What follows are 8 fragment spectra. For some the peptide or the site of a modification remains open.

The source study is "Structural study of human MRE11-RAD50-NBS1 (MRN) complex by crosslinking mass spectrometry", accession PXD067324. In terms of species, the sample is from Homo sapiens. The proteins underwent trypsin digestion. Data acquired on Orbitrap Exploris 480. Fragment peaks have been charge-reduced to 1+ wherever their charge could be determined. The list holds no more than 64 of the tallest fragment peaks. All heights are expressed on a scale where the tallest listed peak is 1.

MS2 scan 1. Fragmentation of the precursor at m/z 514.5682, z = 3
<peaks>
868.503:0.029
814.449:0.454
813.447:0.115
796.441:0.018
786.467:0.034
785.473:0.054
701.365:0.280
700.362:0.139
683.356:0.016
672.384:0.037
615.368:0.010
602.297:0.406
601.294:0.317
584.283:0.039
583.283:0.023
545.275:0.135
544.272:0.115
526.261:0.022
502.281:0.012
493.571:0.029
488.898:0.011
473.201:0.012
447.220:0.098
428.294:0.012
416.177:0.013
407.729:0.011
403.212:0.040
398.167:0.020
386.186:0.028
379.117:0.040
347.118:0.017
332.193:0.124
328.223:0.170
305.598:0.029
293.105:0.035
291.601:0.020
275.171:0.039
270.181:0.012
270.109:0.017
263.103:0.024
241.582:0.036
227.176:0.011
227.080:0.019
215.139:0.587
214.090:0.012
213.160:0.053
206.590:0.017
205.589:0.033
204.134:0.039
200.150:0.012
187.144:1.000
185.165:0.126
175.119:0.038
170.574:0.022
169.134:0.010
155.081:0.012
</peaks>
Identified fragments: [(175.119, "y_1"), (403.212, "y_3"), (502.281, "y_4"), (615.368, "y_5"), (672.384, "y_6"), (785.473, "y_7"), (305.598, "b_4^2"), (379.117, "b_5^2"), (386.186, "y_3-NH3"), (868.503, "y_8-CH4SO")]
Top candidate: RRDEM(ox)LGLVPMR with an iron(III) ion in place of three protons (+52.911 Da) (unlocalised)
Confidence in the match: 40%
Neutral mass: 1540.683 Da

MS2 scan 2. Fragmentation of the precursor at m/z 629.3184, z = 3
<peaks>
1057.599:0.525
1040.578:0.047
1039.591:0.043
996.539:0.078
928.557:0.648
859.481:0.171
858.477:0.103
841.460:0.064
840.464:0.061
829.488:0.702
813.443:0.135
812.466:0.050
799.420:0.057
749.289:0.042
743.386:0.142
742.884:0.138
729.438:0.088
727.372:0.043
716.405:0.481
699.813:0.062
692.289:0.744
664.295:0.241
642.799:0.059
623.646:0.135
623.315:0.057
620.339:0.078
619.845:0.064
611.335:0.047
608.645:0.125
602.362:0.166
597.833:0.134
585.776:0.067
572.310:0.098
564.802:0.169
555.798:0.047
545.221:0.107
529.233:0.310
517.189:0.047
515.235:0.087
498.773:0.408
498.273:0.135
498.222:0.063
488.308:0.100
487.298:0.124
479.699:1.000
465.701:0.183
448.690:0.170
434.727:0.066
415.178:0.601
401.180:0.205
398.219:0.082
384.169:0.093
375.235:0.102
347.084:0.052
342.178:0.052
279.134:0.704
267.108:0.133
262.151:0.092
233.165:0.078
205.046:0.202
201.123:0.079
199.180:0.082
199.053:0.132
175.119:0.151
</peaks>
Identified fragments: none
Top candidate: no reliable match
Neutral mass: 1884.933 Da

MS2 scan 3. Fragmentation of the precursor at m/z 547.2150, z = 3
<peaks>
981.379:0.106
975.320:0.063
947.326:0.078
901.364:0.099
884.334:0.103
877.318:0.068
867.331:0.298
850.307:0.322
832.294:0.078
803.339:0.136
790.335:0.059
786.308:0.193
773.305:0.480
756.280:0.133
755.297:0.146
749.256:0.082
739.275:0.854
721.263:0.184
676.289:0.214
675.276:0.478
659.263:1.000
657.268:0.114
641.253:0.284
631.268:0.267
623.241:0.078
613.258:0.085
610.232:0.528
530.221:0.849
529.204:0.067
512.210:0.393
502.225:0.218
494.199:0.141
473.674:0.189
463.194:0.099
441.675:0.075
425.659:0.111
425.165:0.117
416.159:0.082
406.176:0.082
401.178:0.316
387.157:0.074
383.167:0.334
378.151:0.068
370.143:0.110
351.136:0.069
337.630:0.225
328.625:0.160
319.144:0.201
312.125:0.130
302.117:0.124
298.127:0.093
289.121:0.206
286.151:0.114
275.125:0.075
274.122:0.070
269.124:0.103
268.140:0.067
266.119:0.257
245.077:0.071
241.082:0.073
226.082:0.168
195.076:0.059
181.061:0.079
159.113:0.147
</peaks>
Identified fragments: [(463.194, "y_4"), (610.232, "y_5"), (739.275, "y_6"), (370.143, "y_6^2"), (867.331, "y_7"), (981.379, "y_8"), (286.151, "b_2"), (401.178, "b_3"), (530.221, "b_4"), (659.263, "b_5"), (773.305, "b_6"), (387.157, "b_6^2"), (901.364, "b_7"), (675.276, "y_6-CH4SO"), (721.263, "y_6-H2O"), (803.339, "y_7-CH4SO"), (850.307, "y_7-NH3"), (425.165, "y_7-H2O^2"), (425.659, "y_7-NH3^2"), (268.140, "b_2-H2O"), (269.124, "b_2-NH3"), (383.167, "b_3-H2O"), (512.210, "b_4-H2O"), (641.253, "b_5-H2O"), (755.297, "b_6-H2O"), (756.280, "b_6-NH3"), (378.151, "b_6-H2O^2"), (884.334, "b_7-NH3"), (502.225, "a_4"), (631.268, "a_5"), (245.077, "int(DE)")]
Top candidate: ERDEENQEM(ox)S(-h2o)SC(cam)K
Confidence in the match: 45%
Next best: ERDEENQEM(ox)SS(-h2o)C(cam)K (confidence 45%)
Localization is not certain.
Protein match: Nibrin (NBN, O60934) | Protein's organism: Homo sapiens | Neutral mass: 1638.623 Da

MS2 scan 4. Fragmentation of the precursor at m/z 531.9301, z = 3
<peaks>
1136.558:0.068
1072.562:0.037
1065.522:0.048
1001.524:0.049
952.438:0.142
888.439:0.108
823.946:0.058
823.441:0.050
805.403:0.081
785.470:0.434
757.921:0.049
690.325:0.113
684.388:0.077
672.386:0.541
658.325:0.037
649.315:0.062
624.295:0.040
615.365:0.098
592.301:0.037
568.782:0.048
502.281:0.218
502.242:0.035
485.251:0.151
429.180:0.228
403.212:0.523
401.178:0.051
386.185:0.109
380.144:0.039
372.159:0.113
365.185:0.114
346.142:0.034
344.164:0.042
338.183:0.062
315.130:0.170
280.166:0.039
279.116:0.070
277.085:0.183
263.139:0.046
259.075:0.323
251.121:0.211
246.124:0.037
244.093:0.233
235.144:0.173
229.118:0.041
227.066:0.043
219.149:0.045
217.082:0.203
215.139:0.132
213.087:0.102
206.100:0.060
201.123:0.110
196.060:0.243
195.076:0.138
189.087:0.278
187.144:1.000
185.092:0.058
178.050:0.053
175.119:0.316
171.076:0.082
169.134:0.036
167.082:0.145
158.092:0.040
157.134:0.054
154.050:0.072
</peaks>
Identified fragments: [(365.185, "y_3"), (502.242, "y_4"), (649.315, "y_5"), (805.403, "y_6"), (952.438, "y_7"), (1065.522, "y_8"), (1136.558, "y_9"), (568.782, "y_9^2"), (690.325, "y_11^2"), (215.139, "b_2"), (888.439, "y_7-CH4SO"), (1001.524, "y_8-CH4SO"), (1072.562, "y_9-CH4SO"), (624.295, "y_10-NH3^2"), (658.325, "y_11-CH4SO^2"), (187.144, "a_2"), (315.130, "int(DQA)")]
Top candidate: TLDQAIM(ox)K(fo)FHSMK
Confidence in the match: 75%
Neutral mass: 1592.768 Da

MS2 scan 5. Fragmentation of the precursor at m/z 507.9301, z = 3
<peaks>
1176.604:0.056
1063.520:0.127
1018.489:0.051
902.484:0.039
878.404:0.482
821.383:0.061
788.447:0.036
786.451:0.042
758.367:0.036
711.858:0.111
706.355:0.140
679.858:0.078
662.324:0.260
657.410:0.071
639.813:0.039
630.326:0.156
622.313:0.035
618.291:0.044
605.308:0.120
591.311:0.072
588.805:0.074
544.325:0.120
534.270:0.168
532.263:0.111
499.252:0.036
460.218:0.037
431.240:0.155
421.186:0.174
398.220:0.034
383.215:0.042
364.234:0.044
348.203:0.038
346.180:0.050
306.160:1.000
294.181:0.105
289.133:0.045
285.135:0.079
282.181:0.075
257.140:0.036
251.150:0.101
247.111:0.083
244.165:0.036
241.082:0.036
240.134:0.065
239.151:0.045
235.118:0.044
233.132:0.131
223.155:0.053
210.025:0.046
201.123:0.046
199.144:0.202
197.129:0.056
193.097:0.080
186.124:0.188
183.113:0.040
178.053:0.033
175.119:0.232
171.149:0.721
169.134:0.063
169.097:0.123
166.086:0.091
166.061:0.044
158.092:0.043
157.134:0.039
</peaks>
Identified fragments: [(175.119, "y_1"), (306.160, "y_2"), (421.186, "y_3"), (534.270, "y_4"), (605.308, "y_5"), (706.355, "y_6"), (821.383, "y_7"), (878.404, "y_8"), (1063.520, "y_9"), (532.263, "y_9^2"), (1176.604, "y_10"), (588.805, "y_10^2"), (662.324, "y_11^2"), (711.858, "y_12^2"), (199.144, "b_2"), (346.180, "b_3"), (158.092, "y_1-NH3"), (289.133, "y_2-NH3"), (630.326, "y_11-CH4SO^2"), (679.858, "y_12-CH4SO^2"), (282.181, "b_3-CH4SO"), (171.149, "a_2"), (247.111, "int(VM(ox))")]
Top candidate: VVM(ox)LK(cam)GDTALDMR
Confidence in the match: 75%
Neutral mass: 1520.768 Da

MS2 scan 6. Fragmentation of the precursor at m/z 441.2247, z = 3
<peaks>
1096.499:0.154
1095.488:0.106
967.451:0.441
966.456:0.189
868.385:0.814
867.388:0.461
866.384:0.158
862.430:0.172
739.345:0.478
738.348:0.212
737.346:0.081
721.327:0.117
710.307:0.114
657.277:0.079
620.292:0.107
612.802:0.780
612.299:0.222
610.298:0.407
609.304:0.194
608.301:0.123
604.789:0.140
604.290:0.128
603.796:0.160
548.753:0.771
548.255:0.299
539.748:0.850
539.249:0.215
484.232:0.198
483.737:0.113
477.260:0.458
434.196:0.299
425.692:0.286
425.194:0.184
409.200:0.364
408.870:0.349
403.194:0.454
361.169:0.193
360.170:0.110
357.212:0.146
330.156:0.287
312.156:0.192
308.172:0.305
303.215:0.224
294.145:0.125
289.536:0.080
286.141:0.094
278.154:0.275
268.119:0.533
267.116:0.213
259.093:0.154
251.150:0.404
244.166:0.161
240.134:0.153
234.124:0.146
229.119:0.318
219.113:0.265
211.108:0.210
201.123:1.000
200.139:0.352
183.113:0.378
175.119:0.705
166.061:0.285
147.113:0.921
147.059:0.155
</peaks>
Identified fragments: [(175.119, "y_1"), (303.215, "y_2"), (477.260, "y_3"), (608.301, "y_4"), (737.346, "y_5"), (866.384, "y_6"), (357.212, "b_3"), (360.170, "y_5-H2O^2")]
Top candidate: VKEVEEMC(pam)KR
Confidence in the match: 40%
Neutral mass: 1320.652 Da

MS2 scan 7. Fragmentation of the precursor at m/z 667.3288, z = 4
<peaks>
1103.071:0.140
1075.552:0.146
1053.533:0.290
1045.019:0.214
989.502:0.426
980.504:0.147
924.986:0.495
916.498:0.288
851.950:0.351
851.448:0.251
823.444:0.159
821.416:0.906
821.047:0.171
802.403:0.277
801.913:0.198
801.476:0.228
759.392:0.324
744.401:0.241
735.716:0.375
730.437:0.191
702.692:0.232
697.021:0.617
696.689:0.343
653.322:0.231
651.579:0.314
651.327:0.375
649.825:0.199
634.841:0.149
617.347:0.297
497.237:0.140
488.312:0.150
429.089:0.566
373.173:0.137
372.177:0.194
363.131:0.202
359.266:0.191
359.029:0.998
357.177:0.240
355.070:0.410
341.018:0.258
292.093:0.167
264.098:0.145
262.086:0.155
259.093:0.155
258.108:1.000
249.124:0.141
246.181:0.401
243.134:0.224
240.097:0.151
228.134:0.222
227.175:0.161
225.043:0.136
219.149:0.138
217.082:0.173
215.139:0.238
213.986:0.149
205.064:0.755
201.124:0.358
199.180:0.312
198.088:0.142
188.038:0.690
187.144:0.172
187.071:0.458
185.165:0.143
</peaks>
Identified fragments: [(246.181, "y_2"), (359.266, "y_3"), (488.312, "y_4"), (617.347, "y_5"), (730.437, "y_6"), (801.476, "y_7"), (916.498, "y_8"), (744.401, "y_12^2"), (801.913, "y_13^2"), (851.448, "y_14^2"), (924.986, "y_15^2"), (989.502, "y_16^2"), (1053.533, "y_17^2"), (702.692, "y_17^3"), (1103.071, "y_18^2"), (735.716, "y_18^3"), (759.392, "y_19^3"), (802.403, "y_20^3"), (821.416, "y_21^3"), (205.064, "b_2"), (262.086, "b_3"), (980.504, "y_16-H2O^2"), (1045.019, "y_17-NH3^2"), (198.088, "b_3-CH4SO"), (497.237, "b_6-CH4SO"), (651.327, "precursor-CH4SO^4"), (240.097, "int(GEA-H2O)"), (258.108, "int(GEA)"), (357.177, "int(VQE)"), (372.177, "int(IEE)"), (373.173, "int(DKE)"), (651.579, "precursor-CH4SO^4 M+1"), (851.950, "y_14^2 M+1")]
Top candidate: GM(ox)GEAVQEFVDKEEK(cam)DAIEELVK
Confidence in the match: 30%
Next best: GM(ox)GEAVQEFVDK(cam)EEKDAIEELVK (confidence 30%); GM(ox)GEAVQEFVDKEE(cam)KDAIEELVK (confidence 5%); GM(ox)GEAVQEFVDKE(cam)EKDAIEELVK (confidence 5%)
Localization is not certain.
Neutral mass: 2665.286 Da

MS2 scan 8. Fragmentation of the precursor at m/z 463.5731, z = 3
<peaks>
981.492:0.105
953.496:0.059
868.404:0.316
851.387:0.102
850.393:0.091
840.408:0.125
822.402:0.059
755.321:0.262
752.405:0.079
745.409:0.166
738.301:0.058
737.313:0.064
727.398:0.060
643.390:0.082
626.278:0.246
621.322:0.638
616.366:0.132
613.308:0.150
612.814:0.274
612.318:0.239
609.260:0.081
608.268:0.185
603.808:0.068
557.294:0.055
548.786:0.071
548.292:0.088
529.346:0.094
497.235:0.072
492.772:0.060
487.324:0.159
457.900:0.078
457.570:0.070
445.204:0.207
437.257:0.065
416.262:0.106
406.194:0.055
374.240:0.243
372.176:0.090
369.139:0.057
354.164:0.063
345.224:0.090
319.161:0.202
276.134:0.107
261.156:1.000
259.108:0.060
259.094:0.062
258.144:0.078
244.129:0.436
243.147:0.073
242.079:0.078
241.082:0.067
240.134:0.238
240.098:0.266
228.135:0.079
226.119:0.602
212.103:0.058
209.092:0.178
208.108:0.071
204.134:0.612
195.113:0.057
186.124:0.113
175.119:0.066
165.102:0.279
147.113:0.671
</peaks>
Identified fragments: [(147.113, "y_1"), (261.156, "y_2"), (374.240, "y_3"), (487.324, "y_4"), (616.366, "y_5"), (745.409, "y_6"), (437.257, "y_7^2"), (557.294, "y_9^2"), (621.322, "y_10^2"), (276.134, "b_2"), (243.147, "y_2-H2O"), (244.129, "y_2-NH3"), (727.398, "y_6-H2O"), (492.772, "y_8-H2O^2"), (548.292, "y_9-H2O^2"), (612.318, "y_10-H2O^2"), (612.814, "y_10-NH3^2"), (259.108, "b_2-NH3"), (457.570, "precursor-H2O^3"), (457.900, "precursor-NH3^3"), (212.103, "int(QQ(-nh3)-CO)"), (228.135, "int(IN)"), (240.098, "int(QQ(-nh3))"), (240.134, "int(EK-H2O)"), (241.082, "int(Q(-nh3)E)"), (258.144, "int(EK)"), (259.094, "int(EE)"), (354.164, "int(EEL-H2O)"), (369.139, "int(QQ(-nh3)E)"), (372.176, "int(EEL)"), (497.235, "int(QQ(-nh3)EK)")]
Top candidate: FQQ(-nh3)EKEELINK
Confidence in the match: 70%
Neutral mass: 1387.697 Da